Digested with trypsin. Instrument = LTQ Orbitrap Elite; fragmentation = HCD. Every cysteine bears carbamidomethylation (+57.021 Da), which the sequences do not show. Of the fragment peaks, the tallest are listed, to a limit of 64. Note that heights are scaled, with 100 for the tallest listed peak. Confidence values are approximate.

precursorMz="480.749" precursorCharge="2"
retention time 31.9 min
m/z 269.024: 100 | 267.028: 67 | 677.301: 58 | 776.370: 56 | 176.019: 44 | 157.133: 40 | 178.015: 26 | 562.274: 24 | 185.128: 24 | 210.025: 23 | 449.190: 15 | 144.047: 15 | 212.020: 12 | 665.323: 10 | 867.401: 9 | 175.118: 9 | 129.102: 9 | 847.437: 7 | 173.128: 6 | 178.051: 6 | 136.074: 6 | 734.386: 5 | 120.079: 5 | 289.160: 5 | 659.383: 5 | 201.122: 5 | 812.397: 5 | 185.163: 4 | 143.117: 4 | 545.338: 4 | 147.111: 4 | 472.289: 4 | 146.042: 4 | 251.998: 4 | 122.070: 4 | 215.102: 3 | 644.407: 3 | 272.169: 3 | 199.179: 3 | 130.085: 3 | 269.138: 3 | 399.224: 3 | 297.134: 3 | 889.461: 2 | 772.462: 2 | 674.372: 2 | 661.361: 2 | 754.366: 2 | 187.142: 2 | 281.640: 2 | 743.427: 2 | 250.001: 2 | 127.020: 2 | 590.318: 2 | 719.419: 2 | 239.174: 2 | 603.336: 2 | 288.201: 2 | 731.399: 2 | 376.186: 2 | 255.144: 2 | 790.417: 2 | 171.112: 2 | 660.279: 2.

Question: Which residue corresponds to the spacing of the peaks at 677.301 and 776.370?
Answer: A difference of 99.069 is observed; it matches valine (V), residue mass 99.068.

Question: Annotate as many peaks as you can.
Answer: {"175.118": "y1", "289.160": "y3", "449.190": "y4", "562.274": "y5", "281.640": "y5 2+", "677.301": "y6", "776.370": "y7", "185.128": "b2", "399.224": "b4", "660.279": "y6-NH3", "157.133": "a2"}

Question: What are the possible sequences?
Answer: ALVDLCGGR - 99%

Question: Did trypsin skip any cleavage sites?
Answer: The peptide contains none.

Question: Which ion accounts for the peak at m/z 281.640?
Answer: The peak at m/z 281.640 is assigned to y5 2+, which represents the last 5 residues (LCGGR), charge 2+.

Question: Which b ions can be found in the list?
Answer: b2 and b4.